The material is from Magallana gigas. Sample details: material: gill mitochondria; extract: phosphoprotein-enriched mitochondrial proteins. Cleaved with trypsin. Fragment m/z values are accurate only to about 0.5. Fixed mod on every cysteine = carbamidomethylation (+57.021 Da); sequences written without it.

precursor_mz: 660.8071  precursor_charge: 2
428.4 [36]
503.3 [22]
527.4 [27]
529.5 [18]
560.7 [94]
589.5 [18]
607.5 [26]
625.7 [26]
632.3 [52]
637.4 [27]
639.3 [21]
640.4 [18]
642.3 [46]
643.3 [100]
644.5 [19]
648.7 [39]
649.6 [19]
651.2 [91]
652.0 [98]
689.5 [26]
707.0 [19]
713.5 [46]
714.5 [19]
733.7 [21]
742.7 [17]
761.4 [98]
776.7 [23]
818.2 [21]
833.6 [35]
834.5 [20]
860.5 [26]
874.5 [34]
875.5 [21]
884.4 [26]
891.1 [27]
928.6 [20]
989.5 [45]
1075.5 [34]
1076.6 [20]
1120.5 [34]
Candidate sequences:
1) SLMDLEEEQAR, probability 99%
Modifications: none; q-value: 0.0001; Organism: Magallana gigas; Neutral mass: 1319.600 Da
Identified fragments: {"y_4": 503.3, "y_5": 632.3, "y_6": 761.4, "y_7": 874.5, "y_8": 989.5, "y_9": 1120.5, "y_9(2+)": 560.7, "b_6": 689.5, "b_9": 1075.5, "precursor-H2O(2+)": 652.0, "y_7 isotope": 875.5, "b_9 isotope": 1076.6}